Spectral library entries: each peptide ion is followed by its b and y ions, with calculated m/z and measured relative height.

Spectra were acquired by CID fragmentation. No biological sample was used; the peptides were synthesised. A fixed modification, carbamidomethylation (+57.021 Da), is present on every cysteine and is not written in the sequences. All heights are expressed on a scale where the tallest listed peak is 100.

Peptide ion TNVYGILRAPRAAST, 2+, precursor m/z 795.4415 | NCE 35
216.0979 -- 0.1 "b2"
278.1347 -- 0.1 "y3"
315.1663 -- 5.0 "b3"
337.1850 -- 0.2 "y7 2+"
349.1718 -- 0.2 "y4"
415.2356 -- 0.7 "y8 2+"
459.2638 -- 0.2 "b8 2+"
471.7776 -- 1.8 "y9 2+"
478.2296 -- 1.1 "b4"
505.2729 -- 1.2 "y5"
528.3196 -- 1.1 "y10 2+"
535.2511 -- 2.5 "b5"
543.3087 -- 0.5 "b10 2+"
556.8304 -- 2.1 "y11 2+"
602.3256 -- 13.3 "y6"
621.3593 -- 17.0 "b11 2+"
638.3621 -- 3.3 "y12 2+"
648.3351 -- 7.9 "b6"
656.8779 -- 3.2 "b12 2+"
673.3628 -- 16.3 "y7"
687.8962 -- 5.8 "y13 2+"
692.3964 -- 7.3 "b13 2+"
735.9124 -- 22.6 "b14 2+"
744.9177 -- 100.0 "y14 2+"
761.4192 -- 1.9 "b7"
829.4639 -- 1.1 "y8"
917.5203 -- 13.8 "b8"
942.5479 -- 1.4 "y9"
988.5574 -- 9.8 "b9"
1055.6320 -- 0.3 "y10"
1085.6102 -- 0.4 "b10"
1112.6534 -- 1.2 "y11"
1241.7113 -- 1.1 "b11"
1275.7168 -- 0.7 "y12"
1374.7852 -- 0.3 "y13"
1470.8176 -- 0.1 "b14"

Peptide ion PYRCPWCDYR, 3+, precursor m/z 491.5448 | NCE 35
175.1190 -- 1.0 "y1"
209.1159 -- 0.3 "b3 2+"
227.1082 -- 0.2 "y3 2+"
261.1234 -- 2.0 "b2"
289.1312 -- 2.0 "b4 2+"
307.1236 -- 1.7 "y4 2+"
338.1823 -- 80.5 "y2"
400.1632 -- 0.7 "y5 2+"
417.2245 -- 34.1 "b3"
430.6972 -- 16.7 "b6 2+"
448.6896 -- 2.1 "y6 2+"
453.2092 -- 6.4 "y3"
510.7126 -- 5.2 "b7 2+"
528.7050 -- 1.0 "y7 2+"
568.2260 -- 100.0 "b8 2+"
577.2551 -- 4.2 "b4"
606.7555 -- 21.3 "y8 2+"
613.2399 -- 19.7 "y4"
649.7577 -- 0.8 "b9 2+"
674.3079 -- 1.1 "b5"
688.2872 -- 35.6 "y9 2+"
799.3192 -- 2.1 "y5"
860.3872 -- 3.8 "b6"
896.3719 -- 1.4 "y6"
1056.4026 -- 0.2 "y7"
1135.4448 -- 0.1 "b8"

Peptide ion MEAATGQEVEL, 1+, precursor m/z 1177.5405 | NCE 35
360.2129 -- 0.6 "y3"
403.1646 -- 0.8 "b4"
489.2555 -- 1.0 "y4"
504.2122 -- 3.0 "b5"
561.2337 -- 1.1 "b6"
617.3141 -- 3.0 "y5"
674.3356 -- 7.3 "y6"
689.2923 -- 12.0 "b7"
775.3832 -- 21.9 "y7"
818.3349 -- 31.5 "b8"
846.4203 -- 14.2 "y8"
917.4033 -- 100.0 "b9"
917.4575 -- 100.0 "y9"
1046.4459 -- 92.2 "b10"
1046.5000 -- 92.2 "y10"

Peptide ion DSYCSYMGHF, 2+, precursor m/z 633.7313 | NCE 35
203.0663 -- 2.8 "b2"
303.1452 -- 9.0 "y2"
327.6389 -- 1.7 "y5 2+"
360.1666 -- 39.0 "y3"
366.1296 -- 9.6 "b3"
371.1549 -- 3.9 "y6 2+"
451.1702 -- 23.3 "y7 2+"
491.2071 -- 56.9 "y4"
526.1602 -- 30.0 "b4"
532.7018 -- 81.0 "y8 2+"
551.1918 -- 61.9 "b9 2+"
576.2179 -- 31.7 "y9 2+"
613.1923 -- 26.8 "b5"
654.2704 -- 39.8 "y5"
741.3025 -- 100.0 "y6"
776.2556 -- 20.3 "b6"
901.3331 -- 89.6 "y7"
907.2961 -- 26.9 "b7"
964.3175 -- 12.8 "b8"
1064.3965 -- 16.0 "y8"
1101.3765 -- 19.4 "b9"

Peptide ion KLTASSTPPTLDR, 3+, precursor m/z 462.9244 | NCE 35
175.1190 -- 3.5 "y1"
202.1186 -- 0.1 "y3 2+"
242.1863 -- 1.9 "b2"
251.1552 -- 2.0 "b5 2+"
290.1459 -- 1.2 "y2"
294.6712 -- 0.4 "b6 2+"
301.1689 -- 1.8 "y5 2+"
343.2340 -- 0.9 "b3"
345.1951 -- 5.7 "b7 2+"
349.6952 -- 100.0 "y6 2+"
393.7214 -- 8.7 "b8 2+"
400.2191 -- 4.3 "y7 2+"
403.2299 -- 3.2 "y3"
414.2711 -- 3.8 "b4"
442.2478 -- 52.9 "b9 2+"
443.7351 -- 6.2 "y8 2+"
487.2511 -- 1.6 "y9 2+"
492.7717 -- 2.2 "b10 2+"
501.3031 -- 1.7 "b5"
504.2776 -- 4.6 "y4"
522.7697 -- 0.8 "y10 2+"
549.3137 -- 2.1 "b11 2+"
573.2935 -- 6.7 "y11 2+"
588.3351 -- 3.6 "b6"
601.3304 -- 17.7 "y5"
606.8271 -- 1.9 "b12 2+"
629.8355 -- 14.1 "y12 2+"
689.3828 -- 54.8 "b7"
698.3832 -- 10.7 "y6"
786.4356 -- 0.1 "b8"
799.4308 -- 0.7 "y7"
984.5360 -- 0.1 "b10"

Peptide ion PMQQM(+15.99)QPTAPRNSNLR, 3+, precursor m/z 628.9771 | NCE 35
229.1005 -- 7.5 "b2"
245.1426 -- 0.3 "y4 2+"
288.2030 -- 0.2 "y2"
302.1641 -- 0.2 "y5 2+"
357.1591 -- 10.9 "b3"
428.7410 -- 11.5 "y7 2+"
464.2596 -- 7.8 "y8 2+"
485.2177 -- 4.3 "b4"
489.2780 -- 0.7 "y4"
514.7834 -- 2.8 "y9 2+"
563.3098 -- 38.5 "y10 2+"
603.3209 -- 2.8 "y5"
627.3391 -- 0.1 "y11 2+"
632.2531 -- 0.2 "b5"
641.8052 -- 1.1 "b11 2+"
698.8267 -- 0.8 "b12 2+"
700.8568 -- 32.3 "y12 2+"
742.3427 -- 1.5 "b13 2+"
759.4220 -- 0.1 "y6"
760.3116 -- 5.0 "b6"
764.8861 -- 58.2 "y13 2+"
799.3641 -- 1.9 "b14 2+"
828.9153 -- 100.0 "y14 2+"
855.9061 -- 2.5 "b15 2+"
857.3644 -- 0.6 "b7"
894.4356 -- 26.9 "y15 2+"
927.5119 -- 0.5 "y8"
958.4121 -- 1.1 "b8"
1029.4492 -- 2.1 "b9"
1126.5020 -- 0.2 "b10"
1253.6709 -- 0.1 "y11"

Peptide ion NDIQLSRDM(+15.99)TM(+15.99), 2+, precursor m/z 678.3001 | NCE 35
230.0771 -- 9.6 "b2"
267.1009 -- 12.7 "y2"
343.1358 -- 56.6 "y5 2+"
343.1612 -- 56.6 "b3"
386.6518 -- 0.2 "y6 2+"
414.1363 -- 4.9 "y3"
414.2221 -- 4.9 "b7 2+"
443.1939 -- 1.2 "y7 2+"
471.2198 -- 20.9 "b4"
507.2232 -- 6.2 "y8 2+"
529.1633 -- 16.4 "y4"
545.2533 -- 2.1 "b9 2+"
563.7652 -- 38.3 "y9 2+"
584.3038 -- 41.9 "b5"
595.7772 -- 9.1 "b10 2+"
621.2787 -- 16.8 "y10 2+"
671.3359 -- 2.2 "b6"
685.2643 -- 16.1 "y5"
772.2964 -- 100.0 "y6"
827.4370 -- 29.0 "b7"
885.3805 -- 69.8 "y7"
942.4639 -- 12.6 "b8"
1013.4390 -- 59.3 "y8"
1089.4994 -- 21.0 "b9"
1126.5231 -- 6.5 "y9"
1190.5470 -- 21.6 "b10"
1241.5500 -- 0.1 "y10"

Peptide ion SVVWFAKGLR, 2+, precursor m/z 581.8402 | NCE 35
175.1190 -- 2.6 "y1"
187.1077 -- 10.3 "b2"
272.6819 -- 0.3 "y5 2+"
286.1761 -- 15.5 "b3"
288.2030 -- 1.5 "y2"
345.2245 -- 19.9 "y3"
346.2161 -- 7.9 "y6 2+"
439.2558 -- 52.1 "y7 2+"
472.2554 -- 9.6 "b4"
473.3195 -- 18.4 "y4"
488.7900 -- 100.0 "y8 2+"
538.3242 -- 5.0 "y9 2+"
544.3566 -- 39.4 "y5"
619.3239 -- 3.7 "b5"
690.3610 -- 2.6 "b6"
691.4250 -- 68.8 "y6"
818.4559 -- 1.0 "b7"
875.4774 -- 1.5 "b8"
877.5043 -- 51.8 "y7"
976.5727 -- 19.8 "y8"
988.5615 -- 3.9 "b9"
1075.6411 -- 0.1 "y9"

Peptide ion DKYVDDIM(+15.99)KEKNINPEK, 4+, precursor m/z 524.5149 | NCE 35
147.1128 -- 0.4 "y1"
187.1077 -- 1.7 "y3 2+"
204.0999 -- 0.4 "b3 2+"
244.1292 -- 9.8 "b2"
276.1554 -- 2.3 "y2"
300.6712 -- 1.7 "y5 2+"
311.1476 -- 0.9 "b5 2+"
324.5101 -- 1.5 "y8 3+"
357.6927 -- 2.1 "y6 2+"
367.2084 -- 2.2 "y9 3+"
368.6610 -- 1.6 "b6 2+"
373.2082 -- 17.2 "y3"
375.5146 -- 1.2 "b9 3+"
407.1925 -- 8.6 "b3"
416.2202 -- 8.8 "y10 3+"
418.5288 -- 1.0 "b10 3+"
421.7402 -- 4.8 "y7 2+"
425.2031 -- 2.8 "b7 2+"
453.9149 -- 100.0 "y11 3+"
461.2271 -- 4.5 "b11 3+"
486.2614 -- 20.4 "y8 2+"
487.2511 -- 25.4 "y4"
492.2572 -- 86.7 "y12 3+"
498.7208 -- 12.2 "b8 2+"
499.2414 -- 12.2 "b12 3+"
506.2609 -- 23.3 "b4"
530.5995 -- 6.8 "y13 3+"
550.3090 -- 14.9 "y9 2+"
562.7682 -- 1.7 "b9 2+"
600.3351 -- 12.6 "y5"
607.3013 -- 9.9 "b15 3+"
621.2878 -- 24.3 "b5"
623.8267 -- 28.2 "y10 2+"
627.2896 -- 5.4 "b10 2+"
650.3156 -- 23.5 "b16 3+"
660.6750 -- 7.4 "y16 3+"
680.3687 -- 11.3 "y11 2+"
691.3370 -- 8.3 "b11 2+"
714.3781 -- 13.1 "y6"
736.3148 -- 26.5 "b6"
748.3585 -- 3.5 "b12 2+"
795.3956 -- 42.6 "y13 2+"
804.9005 -- 4.1 "b13 2+"
842.4730 -- 1.5 "y7"
844.9298 -- 5.7 "y14 2+"
849.3989 -- 4.0 "b7"
861.9220 -- 4.3 "b14 2+"
910.4484 -- 0.7 "b15 2+"
926.4615 -- 0.7 "y15 2+"
971.5156 -- 1.0 "y8"
990.5090 -- 0.1 "y16 2+"
996.4343 -- 1.0 "b8"
1099.6106 -- 0.1 "y9"
1124.5293 -- 0.2 "b9"
1246.6460 -- 0.1 "y10"
1253.5718 -- 0.2 "b10"

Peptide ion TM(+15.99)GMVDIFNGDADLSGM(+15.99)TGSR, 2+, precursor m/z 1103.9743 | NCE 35
306.1118 -- 0.4 "b3"
319.1725 -- 2.2 "y3"
420.2201 -- 4.8 "y4"
437.1523 -- 5.8 "b4"
536.2207 -- 9.2 "b5"
563.2457 -- 3.0 "y11 2+"
567.2555 -- 2.0 "y5"
591.7564 -- 2.6 "y12 2+"
624.2770 -- 21.1 "y6"
651.2477 -- 13.4 "b6"
711.3090 -- 40.2 "y7"
722.3121 -- 1.1 "y14 2+"
764.3317 -- 25.4 "b7"
778.8541 -- 5.8 "y15 2+"
824.3931 -- 35.8 "y8"
836.3676 -- 2.4 "y16 2+"
911.4001 -- 29.1 "b8"
939.4200 -- 33.9 "y9"
951.4221 -- 2.8 "y18 2+"
979.9327 -- 27.9 "y19 2+"
1010.4572 -- 49.9 "y10"
1025.4431 -- 18.3 "b9"
1053.4504 -- 7.6 "y20 2+"
1082.4645 -- 30.5 "b10"
1125.4841 -- 18.0 "y11"
1182.5055 -- 54.3 "y12"
1197.4915 -- 19.1 "b11"
1268.5286 -- 8.7 "b12"
1296.5485 -- 64.3 "y13"
1383.5555 -- 20.6 "b13"
1443.6169 -- 100.0 "y14"
1496.6396 -- 16.2 "b14"
1556.7009 -- 30.8 "y15"
1583.6716 -- 12.2 "b15"
1671.7279 -- 41.4 "y16"
1770.7963 -- 10.2 "y17"
1787.7285 -- 2.1 "b17"
1888.7761 -- 1.5 "b18"
1901.8368 -- 2.6 "y18"
1945.7976 -- 0.4 "b19"
1958.8583 -- 7.1 "y19"